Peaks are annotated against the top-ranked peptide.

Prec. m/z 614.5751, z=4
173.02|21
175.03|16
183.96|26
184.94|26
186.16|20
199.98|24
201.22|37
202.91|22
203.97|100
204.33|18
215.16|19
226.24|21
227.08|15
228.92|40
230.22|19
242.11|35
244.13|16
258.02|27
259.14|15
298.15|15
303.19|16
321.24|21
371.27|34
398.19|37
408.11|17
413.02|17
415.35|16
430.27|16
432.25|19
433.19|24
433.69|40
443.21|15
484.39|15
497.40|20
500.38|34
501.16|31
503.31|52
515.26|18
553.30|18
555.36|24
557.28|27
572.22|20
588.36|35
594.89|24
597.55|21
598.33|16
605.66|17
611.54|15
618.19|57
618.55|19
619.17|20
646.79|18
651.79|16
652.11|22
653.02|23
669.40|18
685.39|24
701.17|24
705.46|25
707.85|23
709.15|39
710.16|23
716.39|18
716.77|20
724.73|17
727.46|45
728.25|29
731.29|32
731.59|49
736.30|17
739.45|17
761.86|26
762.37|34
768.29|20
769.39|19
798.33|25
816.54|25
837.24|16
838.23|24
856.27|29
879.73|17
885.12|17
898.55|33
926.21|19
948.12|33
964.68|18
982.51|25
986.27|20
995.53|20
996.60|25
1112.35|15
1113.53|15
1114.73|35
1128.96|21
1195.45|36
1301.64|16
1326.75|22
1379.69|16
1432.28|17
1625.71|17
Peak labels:
* 203.97 = y2
* 230.22 = b2
* 430.27 = y4
* 588.36 = y6
* 651.79 = y13^2
* 669.40 = y7-18
* 727.46 = b6
* 885.12 = b16^2
* 1301.64 = y13
Candidates:
#1 NDDRLLQAVENGDAEKVASLLGK: 98%
PTMs: none
Elemental formula: C103H175N31O38
Precursor error: -0.1 ppm
Share of listed intensity explained: 12%
Backbone bonds with an ion: 7 of 22
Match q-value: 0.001
Protein match: Ankycorbin (RAI14, Q9P0K7)
Residues: 19-41
Organism: Homo sapiens
Neutral mass: 2454.271 Da

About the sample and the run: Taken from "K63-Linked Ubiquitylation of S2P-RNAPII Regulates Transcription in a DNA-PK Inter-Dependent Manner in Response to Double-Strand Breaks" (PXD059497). In terms of species, the sample is from Homo sapiens. The study examines which proteins interact with serine-2-phosphorylated RNA polymerase II (Polr2a) after DNA double-strand breaks. U2OS cells were left untreated or treated with neocarzinostatin for 30 minutes or 2 hours. Lysates were immunoprecipitated with an anti-S2P-RNAPII antibody or control IgG and analysed by label-free quantitation. Conditions of this sample: strain: U2OS; material: cell lysate immunoprecipitate; treatment: neocarzinostatin; time: 2 h; antibody: control IgG; extract: immunoprecipitation, on-bead digestion. The proteins underwent trypsin digestion. MS/MS on Orbitrap Fusion Lumos, fragmentation by HCD. Expect fragment mass errors of up to 0.5 m/z.